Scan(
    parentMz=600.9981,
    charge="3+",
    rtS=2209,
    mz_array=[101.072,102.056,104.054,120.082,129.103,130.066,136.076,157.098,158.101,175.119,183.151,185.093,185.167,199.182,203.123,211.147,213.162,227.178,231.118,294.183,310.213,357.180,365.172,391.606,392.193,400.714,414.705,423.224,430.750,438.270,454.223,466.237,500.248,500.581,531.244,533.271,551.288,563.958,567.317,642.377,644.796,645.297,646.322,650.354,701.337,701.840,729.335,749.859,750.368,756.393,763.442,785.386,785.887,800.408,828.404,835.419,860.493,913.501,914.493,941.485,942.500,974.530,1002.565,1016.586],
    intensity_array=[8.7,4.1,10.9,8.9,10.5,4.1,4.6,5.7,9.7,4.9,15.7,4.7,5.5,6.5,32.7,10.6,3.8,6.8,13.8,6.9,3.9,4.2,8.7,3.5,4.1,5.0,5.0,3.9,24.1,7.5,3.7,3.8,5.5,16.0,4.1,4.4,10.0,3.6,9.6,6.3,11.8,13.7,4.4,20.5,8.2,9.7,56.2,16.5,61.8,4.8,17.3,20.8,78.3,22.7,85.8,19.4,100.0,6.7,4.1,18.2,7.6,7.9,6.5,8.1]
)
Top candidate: ERWEQVLPLVQEFK (confident)
Modifications: none | Elemental formula: C84H129N21O23 | Theoretical neutral mass: 1799.9570 Da | Precursor mass error: +8.6 ppm | Bond coverage: 8 of 13 | Protein: Pterin binding enzyme (DEACI_0769, A0A8S0Y358) | Precursor neutral mass: 1799.972 Da
Fragment assignments:
ion	m/z
y2	294.183
y3	423.224
y4	551.288
y5	650.354
y6	763.442
y7	860.493
y7^2	430.750
b5	729.335
b5^2	365.172
b6	828.404
b6^2	414.705
b7	941.485
y1-H2O	129.103
y4-H2O	533.271
b3-H2O	454.223
b9-H2O^2	567.317
a1	102.056
a5	701.337
a6	800.408
internal-LP-CO	183.151
internal-VL-CO	185.167
internal-LP	211.147
internal-VL	213.162
internal-VLP	310.213
internal-EQV	357.180
internal-QVLP	438.270
Imm-Q	101.072
Imm-F	120.082

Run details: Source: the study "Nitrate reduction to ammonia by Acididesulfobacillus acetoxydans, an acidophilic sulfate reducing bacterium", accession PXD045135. The sample analysed here came from Acididesulfobacillus acetoxydans. The sample: strain: DSM 29876; material: cells; medium: anoxic basal medium with glycerol and yeast extract; time: mid-exponential phase; treatment: nitrate as electron acceptor (20 mM nitrate). Enzymatic digestion was performed using trypsin. MS instrument: Orbitrap Exploris 480 | fragmentation: HCD.